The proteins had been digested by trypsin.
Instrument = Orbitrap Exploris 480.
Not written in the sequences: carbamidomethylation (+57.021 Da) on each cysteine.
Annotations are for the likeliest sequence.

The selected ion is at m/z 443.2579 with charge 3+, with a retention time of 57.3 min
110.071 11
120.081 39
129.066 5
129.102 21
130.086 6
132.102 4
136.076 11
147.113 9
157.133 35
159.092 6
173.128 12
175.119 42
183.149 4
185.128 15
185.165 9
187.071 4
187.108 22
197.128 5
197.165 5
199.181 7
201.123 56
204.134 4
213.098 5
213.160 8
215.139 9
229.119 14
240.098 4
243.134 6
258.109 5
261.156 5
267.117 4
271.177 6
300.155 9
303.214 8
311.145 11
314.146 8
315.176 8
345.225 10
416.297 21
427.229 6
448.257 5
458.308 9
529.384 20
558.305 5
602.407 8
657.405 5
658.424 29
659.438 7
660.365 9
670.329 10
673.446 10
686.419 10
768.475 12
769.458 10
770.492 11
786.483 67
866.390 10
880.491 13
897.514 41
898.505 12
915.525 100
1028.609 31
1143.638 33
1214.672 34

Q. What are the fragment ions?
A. 915.525 = y7; 786.483 = y6; 201.123 = internal DI-CO; 175.119 = y1; 897.514 = y7-H2O; 157.133 = a2; 1214.672 = y10; 1143.638 = y9; 1028.609 = y8; 658.424 = y5; 416.297 = y3; 529.384 = y4; 185.128 = b2; 229.119 = internal DI; 898.505 = y7-NH3; 768.475 = y6-H2O; 769.458 = y6-NH3; 300.155 = b3; 215.139 = internal IE-CO; 303.214 = y2; 243.134 = internal IE; 258.109 = internal EQ; 240.098 = internal EQ-H2O; 187.071 = internal AD

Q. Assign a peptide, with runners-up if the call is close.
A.
1. LADIEQEILKR - 0.99

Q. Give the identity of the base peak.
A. You are looking at y7 at m/z 915.525, which corresponds to the last 7 residues (EQEILKR), charge 1+.

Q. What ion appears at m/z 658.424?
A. At m/z 658.424 the ion is y5, which denotes the last 5 residues (EILKR), charge 1+.

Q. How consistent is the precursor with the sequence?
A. Calculated m/z 443.2575 implies an error of +0.9 ppm.

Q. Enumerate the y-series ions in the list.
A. y1, y2, y3, y4, y5, y6, y7, y8, y9 and y10.